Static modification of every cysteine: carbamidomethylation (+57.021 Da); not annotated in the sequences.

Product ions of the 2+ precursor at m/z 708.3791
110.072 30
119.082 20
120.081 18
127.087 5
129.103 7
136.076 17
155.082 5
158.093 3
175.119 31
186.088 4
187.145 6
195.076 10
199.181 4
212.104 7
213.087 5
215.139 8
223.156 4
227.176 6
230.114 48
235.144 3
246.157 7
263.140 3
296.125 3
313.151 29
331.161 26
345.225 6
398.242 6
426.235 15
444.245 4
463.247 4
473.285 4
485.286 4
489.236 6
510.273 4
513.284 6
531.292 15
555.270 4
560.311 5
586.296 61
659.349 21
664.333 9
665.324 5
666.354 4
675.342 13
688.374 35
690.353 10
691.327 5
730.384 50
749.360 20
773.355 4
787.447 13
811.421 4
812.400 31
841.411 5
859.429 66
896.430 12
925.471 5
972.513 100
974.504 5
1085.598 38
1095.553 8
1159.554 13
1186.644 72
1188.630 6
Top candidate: TQTILEAQGEVAR (secure)
Elemental formula: C59H102N18O22
Calculated mass: 1414.7416 Da
Share of listed intensity explained: 58%
Bonds covered: 10 of 12
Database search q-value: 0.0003
Matched peaks:
110.072 30 ?
119.082 20 ?
120.081 18 ?
127.087 5 ?
129.103 7 ?
136.076 17 ?
155.082 5 ?
158.093 3 y1-NH3
175.119 31 y1
186.088 4 QG internal
187.145 6 TI-CO internal
195.076 10 ?
199.181 4 IL-CO internal
212.104 7 b2-H2O
213.087 5 b2-NH3
215.139 8 TI internal
223.156 4 ?
227.176 6 IL internal
230.114 48 b2
235.144 3 ?
246.157 7 y2
263.140 3 ?
296.125 3 ?
313.151 29 b3-H2O
331.161 26 b3
345.225 6 y3
398.242 6 ?
426.235 15 b4-H2O
444.245 4 b4
463.247 4 ?
473.285 4 ?
485.286 4 ?
489.236 6 ?
510.273 4 ?
513.284 6 y5-H2O
531.292 15 y5
555.270 4 ?
560.311 5 ?
586.296 61 ?
659.349 21 y6
664.333 9 ?
665.324 5 ?
666.354 4 ?
675.342 13 ?
688.374 35 ?
690.353 10 ?
691.327 5 ?
730.384 50 y7
749.360 20 ?
773.355 4 ?
787.447 13 ?
811.421 4 ?
812.400 31 ?
841.411 5 y8-H2O
859.429 66 y8
896.430 12 ?
925.471 5 b9-NH3
972.513 100 y9
974.504 5 ?
1085.598 38 y10
1095.553 8 ?
1159.554 13 ?
1186.644 72 y11
1188.630 6 ?

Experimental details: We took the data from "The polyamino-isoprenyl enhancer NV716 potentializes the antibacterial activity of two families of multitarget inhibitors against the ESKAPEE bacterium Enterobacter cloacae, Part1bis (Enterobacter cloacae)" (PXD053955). The sample was taken from Enterobacter cloacae. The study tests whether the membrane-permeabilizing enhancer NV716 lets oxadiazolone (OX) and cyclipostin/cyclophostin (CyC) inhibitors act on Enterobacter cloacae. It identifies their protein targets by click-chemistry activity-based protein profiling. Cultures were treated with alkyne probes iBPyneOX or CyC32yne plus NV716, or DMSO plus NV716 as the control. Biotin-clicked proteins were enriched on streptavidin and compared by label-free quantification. Experimental condition: strain: ATCC 23355; material: cell lysate; extract: streptavidin enrichment of click-labelled proteins. The digestion used trypsin. Analysis was carried out on Q Exactive Plus. Fragment peaks have been charge-reduced to 1+ wherever their charge could be determined.